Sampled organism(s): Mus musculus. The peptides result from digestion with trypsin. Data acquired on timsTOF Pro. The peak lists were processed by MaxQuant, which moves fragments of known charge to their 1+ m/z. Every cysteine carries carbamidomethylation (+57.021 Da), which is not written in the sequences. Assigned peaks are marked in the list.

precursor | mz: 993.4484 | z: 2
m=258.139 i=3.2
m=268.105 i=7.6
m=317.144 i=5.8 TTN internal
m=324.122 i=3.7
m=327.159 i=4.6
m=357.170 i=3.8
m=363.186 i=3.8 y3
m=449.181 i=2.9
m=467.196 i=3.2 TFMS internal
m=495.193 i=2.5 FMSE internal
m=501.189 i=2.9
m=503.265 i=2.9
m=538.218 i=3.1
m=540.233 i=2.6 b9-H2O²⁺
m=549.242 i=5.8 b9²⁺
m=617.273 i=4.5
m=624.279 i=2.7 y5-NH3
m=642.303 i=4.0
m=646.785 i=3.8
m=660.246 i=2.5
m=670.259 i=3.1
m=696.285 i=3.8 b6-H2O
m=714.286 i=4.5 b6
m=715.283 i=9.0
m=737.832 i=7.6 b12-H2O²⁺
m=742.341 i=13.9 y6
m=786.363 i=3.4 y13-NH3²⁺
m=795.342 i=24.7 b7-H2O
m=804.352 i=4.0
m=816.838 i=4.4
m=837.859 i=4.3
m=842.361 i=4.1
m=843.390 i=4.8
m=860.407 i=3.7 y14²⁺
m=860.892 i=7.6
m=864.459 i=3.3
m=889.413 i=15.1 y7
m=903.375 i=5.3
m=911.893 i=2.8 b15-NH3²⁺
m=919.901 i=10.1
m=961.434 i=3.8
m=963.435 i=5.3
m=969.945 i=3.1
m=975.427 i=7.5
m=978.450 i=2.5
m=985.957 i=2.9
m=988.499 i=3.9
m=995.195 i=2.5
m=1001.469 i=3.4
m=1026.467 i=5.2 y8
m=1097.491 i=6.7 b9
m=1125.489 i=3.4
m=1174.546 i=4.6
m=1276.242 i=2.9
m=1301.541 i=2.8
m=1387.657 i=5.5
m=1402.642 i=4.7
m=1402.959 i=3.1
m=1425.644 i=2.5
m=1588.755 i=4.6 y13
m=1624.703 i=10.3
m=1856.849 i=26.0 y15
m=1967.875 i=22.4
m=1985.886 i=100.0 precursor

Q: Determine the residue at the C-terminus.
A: Lysine (K)

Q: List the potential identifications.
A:
* EHMTTNVFHFTFMSEK | very strong, 99%